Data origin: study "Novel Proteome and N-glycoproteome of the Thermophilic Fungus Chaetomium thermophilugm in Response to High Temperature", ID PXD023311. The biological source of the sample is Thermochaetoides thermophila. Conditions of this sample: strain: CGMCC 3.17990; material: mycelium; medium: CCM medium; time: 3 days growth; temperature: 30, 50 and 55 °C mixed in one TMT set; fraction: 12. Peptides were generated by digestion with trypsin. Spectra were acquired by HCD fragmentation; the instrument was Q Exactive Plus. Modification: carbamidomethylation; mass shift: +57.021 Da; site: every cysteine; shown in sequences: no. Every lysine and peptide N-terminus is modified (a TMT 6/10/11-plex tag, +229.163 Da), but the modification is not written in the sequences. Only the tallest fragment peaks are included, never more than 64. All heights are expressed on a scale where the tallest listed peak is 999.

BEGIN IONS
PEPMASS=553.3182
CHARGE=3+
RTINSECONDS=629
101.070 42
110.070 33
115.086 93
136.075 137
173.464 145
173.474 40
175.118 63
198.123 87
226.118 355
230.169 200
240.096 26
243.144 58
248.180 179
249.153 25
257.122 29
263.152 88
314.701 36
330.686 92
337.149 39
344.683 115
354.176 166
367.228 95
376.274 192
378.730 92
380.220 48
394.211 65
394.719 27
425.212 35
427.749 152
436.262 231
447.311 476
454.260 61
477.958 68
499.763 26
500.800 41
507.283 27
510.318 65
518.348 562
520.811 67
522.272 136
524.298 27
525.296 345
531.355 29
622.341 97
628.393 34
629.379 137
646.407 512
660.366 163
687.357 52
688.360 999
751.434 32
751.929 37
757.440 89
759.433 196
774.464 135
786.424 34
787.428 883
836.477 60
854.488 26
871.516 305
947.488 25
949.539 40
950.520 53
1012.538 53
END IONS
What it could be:
* HSAYVPQQAAK: 99%
Precursor mass error: -1.5 ppm | Intensity explained: 78% | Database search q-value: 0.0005 | Organism: Chaetomium thermophilum | Stretches of unproven order: none
Peak assignments: 376.27: y1 | 447.31: y2 | 518.35: y3 | 646.41: y4 | 774.46: y5 | 871.52: y6 | 436.26: y6++ | 367.23: b1 | 454.26: b2 | 525.30: b3 | 263.15: b3++ | 688.36: b4 | 344.68: b4++ | 787.43: b5 | 1012.54: b7 | 628.39: y4-H2O | 629.38: y4-NH3 | 757.44: y5-NH3 | 854.49: y6-NH3 | 427.75: y6-NH3++ | 507.28: b3-H2O | 660.37: a4 | 759.43: a5 | 198.12: internal PQ-CO | 226.12: internal PQ | 257.12: internal QQ | 354.18: internal PQQ | 425.21: internal PQQA | 101.07: imm(Q) | 110.07: imm(H) | 136.08: imm(Y) | 230.17: tag ion